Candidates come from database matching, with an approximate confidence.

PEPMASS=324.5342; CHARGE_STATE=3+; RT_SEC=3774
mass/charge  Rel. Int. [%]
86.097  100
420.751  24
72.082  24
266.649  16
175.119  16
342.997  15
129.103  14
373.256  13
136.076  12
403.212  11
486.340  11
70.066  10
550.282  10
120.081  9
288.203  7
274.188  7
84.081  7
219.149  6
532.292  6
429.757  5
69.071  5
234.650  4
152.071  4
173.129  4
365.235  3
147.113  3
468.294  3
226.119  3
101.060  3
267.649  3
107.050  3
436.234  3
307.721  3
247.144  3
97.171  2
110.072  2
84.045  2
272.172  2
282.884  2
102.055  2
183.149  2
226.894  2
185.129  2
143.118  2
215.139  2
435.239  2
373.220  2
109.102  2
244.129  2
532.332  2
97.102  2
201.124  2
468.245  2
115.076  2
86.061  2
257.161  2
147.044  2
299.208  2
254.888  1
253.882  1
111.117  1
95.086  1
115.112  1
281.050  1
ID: IEDKLVVR
Confidence: secure
Calculated monoisotopic mass: 970.5811 Da; Error: -0.4 ppm; Matched intensity: 53%; Bond coverage: 7 of 7; Stretches of unproven order: none
What each peak is:
  86.097 Imm-L/I
  420.751 y7-H2O^2
  72.082 Imm-V
  175.119 y1
  373.256 y3
  486.340 y4
  274.188 y2
  84.081 Imm-K-NH3
  429.757 y7^2
  365.235 y6^2
  307.721 y5^2
  84.045 Imm-E-H2O
  102.055 Imm-E
  215.139 a2
  244.129 internal DK
  468.245 b4-H2O
  257.161 y2-NH3
  299.208 y5-NH3^2

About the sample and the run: The sample was taken from Drosophila melanogaster. Recorded for this sample: strain: S2R+; material: cells; genotype: control knockdown (lacZ dsRNA). Proteins were proteolysed with trypsin. For these measurements the instrument was Q Exactive Plus and fragmentation was done by HCD.